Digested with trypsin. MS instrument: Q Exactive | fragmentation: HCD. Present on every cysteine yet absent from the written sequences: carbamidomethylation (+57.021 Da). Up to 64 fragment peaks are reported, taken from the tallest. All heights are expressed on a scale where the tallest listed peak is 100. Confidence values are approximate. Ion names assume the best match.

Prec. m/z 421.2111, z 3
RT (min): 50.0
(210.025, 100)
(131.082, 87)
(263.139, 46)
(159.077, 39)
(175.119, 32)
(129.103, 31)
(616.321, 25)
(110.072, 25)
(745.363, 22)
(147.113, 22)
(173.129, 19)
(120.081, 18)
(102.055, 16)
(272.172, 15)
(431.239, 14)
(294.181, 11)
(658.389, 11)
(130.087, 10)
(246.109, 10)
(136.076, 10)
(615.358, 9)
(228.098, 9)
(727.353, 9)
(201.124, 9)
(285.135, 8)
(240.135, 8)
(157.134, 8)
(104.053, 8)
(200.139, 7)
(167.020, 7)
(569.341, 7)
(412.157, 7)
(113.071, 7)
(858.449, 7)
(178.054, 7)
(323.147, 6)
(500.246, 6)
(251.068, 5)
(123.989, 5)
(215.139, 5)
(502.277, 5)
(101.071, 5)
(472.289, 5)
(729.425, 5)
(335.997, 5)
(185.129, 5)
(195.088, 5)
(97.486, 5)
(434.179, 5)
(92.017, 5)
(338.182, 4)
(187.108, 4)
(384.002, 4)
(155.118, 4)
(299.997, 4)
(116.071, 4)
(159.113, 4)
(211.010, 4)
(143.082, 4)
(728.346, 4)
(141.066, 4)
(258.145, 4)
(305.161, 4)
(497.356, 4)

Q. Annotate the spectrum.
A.
y(1) +K	147.113
y(2) +F	294.181
y(3) +H	431.239
y(5) +GQ	616.321
y(6) +E	745.363
y(7) +L	858.449
b(2) +SA	159.077
y(1)-H2O	129.103
y(1)-NH3	130.087
y(6)-H2O	727.353
b(2)-H2O	141.066
a(2)	131.082
int. TGS-H2O	228.098
int. GSL-H2O	240.135
int. TGS	246.109
int. GSL	258.145
int. GQH	323.147
immonium Q	101.071
immonium E	102.055
immonium H	110.072
immonium F	120.081

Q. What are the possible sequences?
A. SATGSLEGQHFK (confidence 0.99)

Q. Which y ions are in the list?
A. y1, y2, y3, y5, y6 and y7.